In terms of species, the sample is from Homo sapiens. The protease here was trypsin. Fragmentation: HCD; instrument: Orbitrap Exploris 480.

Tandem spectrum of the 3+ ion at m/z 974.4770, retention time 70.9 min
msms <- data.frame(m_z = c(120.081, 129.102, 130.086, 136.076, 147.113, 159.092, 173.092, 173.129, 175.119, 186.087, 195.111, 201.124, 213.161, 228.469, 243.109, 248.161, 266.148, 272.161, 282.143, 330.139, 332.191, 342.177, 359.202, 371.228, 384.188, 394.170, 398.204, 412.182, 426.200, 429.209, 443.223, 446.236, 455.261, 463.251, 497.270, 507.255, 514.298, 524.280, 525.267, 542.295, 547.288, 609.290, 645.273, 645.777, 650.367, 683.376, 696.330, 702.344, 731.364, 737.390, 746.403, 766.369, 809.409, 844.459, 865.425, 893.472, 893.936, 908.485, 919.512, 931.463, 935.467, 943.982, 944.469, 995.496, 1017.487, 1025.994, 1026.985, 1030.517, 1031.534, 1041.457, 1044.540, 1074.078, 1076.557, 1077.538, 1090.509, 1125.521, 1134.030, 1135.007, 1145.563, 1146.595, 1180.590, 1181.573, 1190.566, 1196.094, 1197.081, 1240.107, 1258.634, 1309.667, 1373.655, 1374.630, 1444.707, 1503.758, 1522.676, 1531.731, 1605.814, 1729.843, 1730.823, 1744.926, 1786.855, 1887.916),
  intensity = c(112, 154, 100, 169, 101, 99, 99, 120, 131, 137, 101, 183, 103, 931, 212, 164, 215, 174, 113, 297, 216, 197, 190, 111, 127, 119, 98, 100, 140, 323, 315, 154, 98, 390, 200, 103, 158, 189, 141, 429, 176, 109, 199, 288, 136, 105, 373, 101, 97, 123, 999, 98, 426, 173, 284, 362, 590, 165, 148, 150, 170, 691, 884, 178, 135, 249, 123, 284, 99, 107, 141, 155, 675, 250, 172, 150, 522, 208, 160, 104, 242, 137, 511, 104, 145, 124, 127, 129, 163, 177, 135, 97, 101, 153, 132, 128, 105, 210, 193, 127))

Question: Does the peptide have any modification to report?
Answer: Modifications to report: none.

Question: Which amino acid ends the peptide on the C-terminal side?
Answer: Lysine (K).

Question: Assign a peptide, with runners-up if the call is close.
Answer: LSGGQVLSEYTGPTSADLDHFPSVSQTK [almost certain]

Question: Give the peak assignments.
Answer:
y1 +K 147.11
y2 +T 248.16
y4 +SQ 463.25
y7 +PSV 746.40
y8 +F 893.47
y9 +H 1030.52
y10 +D 1145.56
y11 +L 1258.63
y12 +D 1373.66
y13 +A 1444.71
y14 +S 1531.73
y14^2 766.37
y16 +PT 1729.84
y16^2 865.43
y17 +G 1786.86
y17^2 893.94
y18 +T 1887.92
y18^2 944.47
y19^2 +Y 1025.99
y20^2 +E 1090.51
y21^2 +S 1134.03
y22^2 +L 1190.57
y23^2 +V 1240.11
b2 +LS 201.12
b5 +GGQ 443.22
b6 +V 542.30
y1-H2O 129.10
y1-NH3 130.09
y9-NH3^2 507.26
y18-H2O^2 935.47
y21-NH3^2 1125.52
y22-H2O^2 1181.57
b5-NH3 426.20
b6-H2O 524.28
b6-NH3 525.27
b10-NH3 1017.49
a2 173.13
a6 514.30
internal GQ 186.09
internal VL 213.16
internal GGQ 243.11
internal SGGQ 330.14
internal GGQV 342.18
Imm-F 120.08
Imm-Y 136.08
Likely also present: TAVVQTTPPHDLAATQIPPAPPSPSIQGQSVLSYSPSR, 4+, precursor 974.76. Ions: b2 173.09, y1 175.12, b3 272.16, y3 359.20, b4 371.23, y4 446.24, y6 696.33, y8 908.49, y11 1180.59, y15 1605.81, b17 1744.93